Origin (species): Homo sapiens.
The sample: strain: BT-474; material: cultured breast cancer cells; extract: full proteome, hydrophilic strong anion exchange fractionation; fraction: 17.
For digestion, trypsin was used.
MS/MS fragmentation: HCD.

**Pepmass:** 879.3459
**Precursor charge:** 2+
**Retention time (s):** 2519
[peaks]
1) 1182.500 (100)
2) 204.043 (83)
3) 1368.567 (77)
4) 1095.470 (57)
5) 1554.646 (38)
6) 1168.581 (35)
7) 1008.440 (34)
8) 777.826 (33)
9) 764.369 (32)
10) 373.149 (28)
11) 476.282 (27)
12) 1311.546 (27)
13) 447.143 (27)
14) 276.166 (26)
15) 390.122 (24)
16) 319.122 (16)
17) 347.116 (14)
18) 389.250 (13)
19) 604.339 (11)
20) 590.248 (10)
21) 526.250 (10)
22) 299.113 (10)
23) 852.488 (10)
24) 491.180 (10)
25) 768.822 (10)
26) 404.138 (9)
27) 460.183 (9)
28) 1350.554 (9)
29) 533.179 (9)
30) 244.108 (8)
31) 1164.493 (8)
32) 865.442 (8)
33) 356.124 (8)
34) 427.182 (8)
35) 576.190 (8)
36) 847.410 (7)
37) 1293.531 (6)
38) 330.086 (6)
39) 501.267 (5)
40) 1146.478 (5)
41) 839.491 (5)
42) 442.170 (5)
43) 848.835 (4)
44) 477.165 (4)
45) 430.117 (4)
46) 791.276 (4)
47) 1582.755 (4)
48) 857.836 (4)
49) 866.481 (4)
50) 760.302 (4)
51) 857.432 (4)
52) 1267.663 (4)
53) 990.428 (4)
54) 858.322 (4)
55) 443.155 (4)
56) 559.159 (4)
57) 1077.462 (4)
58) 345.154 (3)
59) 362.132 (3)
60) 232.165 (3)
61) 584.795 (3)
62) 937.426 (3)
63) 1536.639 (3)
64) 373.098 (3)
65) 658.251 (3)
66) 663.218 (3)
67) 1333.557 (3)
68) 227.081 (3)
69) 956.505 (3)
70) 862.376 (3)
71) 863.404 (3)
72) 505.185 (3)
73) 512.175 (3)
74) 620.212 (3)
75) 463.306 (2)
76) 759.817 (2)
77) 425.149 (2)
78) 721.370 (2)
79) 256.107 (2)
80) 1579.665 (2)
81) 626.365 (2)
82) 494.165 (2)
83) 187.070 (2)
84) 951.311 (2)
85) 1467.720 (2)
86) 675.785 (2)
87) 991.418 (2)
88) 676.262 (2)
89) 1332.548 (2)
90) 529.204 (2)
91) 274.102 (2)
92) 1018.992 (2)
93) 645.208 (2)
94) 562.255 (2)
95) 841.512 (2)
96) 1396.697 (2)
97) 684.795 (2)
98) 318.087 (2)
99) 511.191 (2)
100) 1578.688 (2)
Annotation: y2 +TR = 276.166, y3 +L = 389.250, y4 +S = 476.282, y5 +Q = 604.339, y6 +C(cam) = 764.369, y8 +ED = 1008.440, y9 +S = 1095.470, y10 +S = 1182.500, y11 +E = 1311.546, y12 +G = 1368.567, y13 +W = 1554.646, y13^2 = 777.826, b1 +(carb)-C(cam) = 204.043, b2 +W = 390.122, b3 +G = 447.143, b4 +E = 576.190, b5 +S = 663.218, y7-NH3 = 862.376, y8-H2O = 990.428, y8-NH3 = 991.418, y9-H2O = 1077.462, y10-H2O = 1164.493, y11-H2O = 1293.531, y12-H2O = 1350.554, y12-H2O^2 = 675.785, y13-H2O = 1536.639, y13-H2O^2 = 768.822, b5-H2O = 645.208, internal GE = 187.070, internal WG = 244.108, internal GES = 274.102, internal WGE = 373.149, internal WGES = 460.183
ID: (carb)-C(cam)WGESSEDC(cam)QSLTR, probability 99%
Modified residues: carbamylation on the N-terminus, carbamidomethylation on C1 and carbamidomethylation on C9
Precursor mass error: -0.5 ppm
Matched intensity: 69%
Backbone bonds with an ion: 11 of 13
Protein: Receptor tyrosine-protein kinase erbB-2 (ERBB2, P04626)
Neutral mass: 1756.677 Da